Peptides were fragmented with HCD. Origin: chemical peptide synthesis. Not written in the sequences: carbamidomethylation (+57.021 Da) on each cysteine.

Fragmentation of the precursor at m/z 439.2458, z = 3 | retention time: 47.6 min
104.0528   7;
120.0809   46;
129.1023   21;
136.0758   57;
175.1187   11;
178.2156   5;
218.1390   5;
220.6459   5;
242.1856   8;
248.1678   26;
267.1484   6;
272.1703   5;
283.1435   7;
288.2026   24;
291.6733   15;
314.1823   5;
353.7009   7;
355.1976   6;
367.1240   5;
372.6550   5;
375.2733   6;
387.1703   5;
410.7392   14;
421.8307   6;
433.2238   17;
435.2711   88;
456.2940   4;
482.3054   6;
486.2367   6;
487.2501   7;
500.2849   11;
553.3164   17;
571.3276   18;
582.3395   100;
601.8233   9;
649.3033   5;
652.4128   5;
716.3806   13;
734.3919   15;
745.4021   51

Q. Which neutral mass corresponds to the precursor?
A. In daltons, 1314.716, from (m/z − 1.00728) × 3.

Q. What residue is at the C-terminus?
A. Arginine, i.e. R.

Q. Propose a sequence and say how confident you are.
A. LKTPMYFFLR 0.99

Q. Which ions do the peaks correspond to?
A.
imm(M): 104.0528
imm(F): 120.0809
imm(Y): 136.0758
y1+: 175.1187
y3++: 218.1390
b4++: 220.6459
b2+: 242.1856
y2+: 288.2026
y4++: 291.6733
y3+: 435.2711
y7++: 487.2501
b5-H2O+: 553.3164
b5+: 571.3276
y4+: 582.3395
y9++: 601.8233
b6-H2O+: 716.3806
b6+: 734.3919
y5+: 745.4021

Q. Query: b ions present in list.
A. b2, b4, b5 and b6.

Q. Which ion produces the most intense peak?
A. The ion at m/z 582.3395 is y4+, corresponding to the last 4 residues (FFLR), charge 1+.

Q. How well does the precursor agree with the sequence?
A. With a calculated m/z of 439.2459, the error comes to -0.2 ppm.

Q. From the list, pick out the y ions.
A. y1, y2, y3, y4, y5, y7 and y9.